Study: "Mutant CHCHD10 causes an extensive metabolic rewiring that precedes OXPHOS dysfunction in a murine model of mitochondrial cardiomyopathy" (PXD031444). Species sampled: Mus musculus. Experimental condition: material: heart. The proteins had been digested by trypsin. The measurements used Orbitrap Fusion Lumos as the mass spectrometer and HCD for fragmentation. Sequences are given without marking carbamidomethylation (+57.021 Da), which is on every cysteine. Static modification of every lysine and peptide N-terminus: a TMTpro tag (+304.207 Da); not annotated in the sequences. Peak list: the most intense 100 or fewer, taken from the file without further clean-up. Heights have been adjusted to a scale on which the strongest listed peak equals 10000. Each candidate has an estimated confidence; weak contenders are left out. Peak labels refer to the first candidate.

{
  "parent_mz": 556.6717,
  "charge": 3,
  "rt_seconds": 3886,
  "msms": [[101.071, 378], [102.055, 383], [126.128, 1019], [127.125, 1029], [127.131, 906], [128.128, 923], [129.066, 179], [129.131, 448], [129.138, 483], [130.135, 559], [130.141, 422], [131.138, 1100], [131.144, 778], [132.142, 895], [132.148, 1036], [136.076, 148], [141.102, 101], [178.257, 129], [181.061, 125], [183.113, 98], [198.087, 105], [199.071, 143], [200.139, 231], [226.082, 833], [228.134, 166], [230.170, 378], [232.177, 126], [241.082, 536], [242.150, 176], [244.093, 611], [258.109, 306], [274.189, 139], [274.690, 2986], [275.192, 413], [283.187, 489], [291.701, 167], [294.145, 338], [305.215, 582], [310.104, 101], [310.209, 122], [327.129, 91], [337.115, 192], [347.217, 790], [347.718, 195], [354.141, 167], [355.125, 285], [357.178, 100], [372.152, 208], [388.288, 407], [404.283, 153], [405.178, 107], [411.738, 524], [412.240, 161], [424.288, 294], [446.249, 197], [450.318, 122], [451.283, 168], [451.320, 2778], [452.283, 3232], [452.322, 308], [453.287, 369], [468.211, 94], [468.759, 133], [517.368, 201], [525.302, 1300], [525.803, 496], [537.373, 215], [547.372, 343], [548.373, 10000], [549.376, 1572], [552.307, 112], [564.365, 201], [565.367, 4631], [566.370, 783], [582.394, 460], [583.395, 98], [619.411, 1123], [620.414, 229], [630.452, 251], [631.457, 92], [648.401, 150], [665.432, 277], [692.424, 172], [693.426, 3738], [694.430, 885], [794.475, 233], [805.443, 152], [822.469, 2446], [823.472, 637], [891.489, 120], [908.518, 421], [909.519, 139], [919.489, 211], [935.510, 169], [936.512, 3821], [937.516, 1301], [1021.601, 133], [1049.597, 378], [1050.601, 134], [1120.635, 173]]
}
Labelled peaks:
imm. Q 101.071
imm. E 102.055
tag reporter 126.128
tag reporter 127.125
tag reporter 127.131
tag reporter 128.128
tag reporter 129.131
tag reporter 129.138
tag reporter 130.135
tag reporter 130.141
tag reporter 131.138
tag reporter 131.144
tag reporter 132.142
tag reporter 132.148
internal NL-CO 200.139
internal EN-H2O 226.082
internal NL 228.134
internal LQ 242.150
internal EN 244.093
internal QE 258.109
y2++ 274.690
y2++ M+1 275.192
whole tag 305.215
y3++ 310.209
internal QEN-H2O 354.141
internal ENL 357.178
internal QEN 372.152
a1+ 424.288
y1+ 451.320
b1+ 452.283
y1+ M+1 452.322
b1+ M+1 453.287
a2+ 537.373
y2+ 548.373
y2+ M+1 549.376
b2+ 565.367
b2+ M+1 566.370
y3+ 619.411
y3+ M+1 620.414
a3+ 665.432
b3+ 693.426
b3+ M+1 694.430
a4+ 794.475
b4-NH3+ 805.443
b4+ 822.469
b4+ M+1 823.472
a5+ 908.518
a5+ M+1 909.519
b5-NH3+ 919.489
b5+ 936.512
b5+ M+1 937.516
a6+ 1021.601
b6+ 1049.597
b6+ M+1 1050.601
b7+ 1120.635
Match: FLQENLAPK, probability 99%
Modified residues: only the fixed ones; Calculated monoisotopic mass: 1666.9903 Da; Bond coverage: 8 of 8; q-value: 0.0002